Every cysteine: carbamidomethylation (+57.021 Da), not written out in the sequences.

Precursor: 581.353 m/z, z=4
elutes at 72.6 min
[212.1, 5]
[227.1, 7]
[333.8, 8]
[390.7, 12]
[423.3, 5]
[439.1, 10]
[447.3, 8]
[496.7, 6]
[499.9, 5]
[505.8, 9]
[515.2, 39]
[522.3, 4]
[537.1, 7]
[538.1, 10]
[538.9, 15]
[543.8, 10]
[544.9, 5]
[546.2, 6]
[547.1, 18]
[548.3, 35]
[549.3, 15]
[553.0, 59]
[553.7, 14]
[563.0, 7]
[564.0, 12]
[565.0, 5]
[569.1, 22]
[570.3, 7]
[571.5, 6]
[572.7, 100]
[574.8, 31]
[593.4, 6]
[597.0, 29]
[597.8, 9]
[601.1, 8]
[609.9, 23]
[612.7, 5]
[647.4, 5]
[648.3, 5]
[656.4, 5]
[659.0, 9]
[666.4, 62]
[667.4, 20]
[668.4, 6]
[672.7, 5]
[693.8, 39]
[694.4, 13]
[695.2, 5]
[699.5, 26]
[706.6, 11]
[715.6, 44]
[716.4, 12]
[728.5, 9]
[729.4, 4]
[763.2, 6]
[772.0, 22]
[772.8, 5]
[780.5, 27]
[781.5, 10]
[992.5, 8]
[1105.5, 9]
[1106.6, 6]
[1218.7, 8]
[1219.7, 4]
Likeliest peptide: LLSGVTIAHGGVIPNINPVLLPK [low]; LLHGVTIASGGVLPNINPVLLPK [low]
Precursor neutral mass: 2321.383 Da
Ions assigned, taking the likeliest candidate:
666.4,y_6
715.6,b_15++
780.5,y_7
699.5,y_21+++
569.1,y_5
772.0,b_16++
667.4,y_6 isotope
547.1,y_16+++
553.7,b_12++
390.7,y_7++
706.6,b_15-H2O++
781.5,y_7 isotope
1105.5,b_12
1218.7,b_13
570.3,y_5 isotope
1106.6,b_12 isotope
648.3,y_6-H2O
1219.7,b_13 isotope

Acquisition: Only two runs are present: one labelled as a control and one labelled 'PDSSalt', probably a salt treatment or a different sample type. Digested with trypsin. Tandem mass spectra were obtained by CID. Low-resolution MS/MS; allow 0.5 m/z on fragment masses.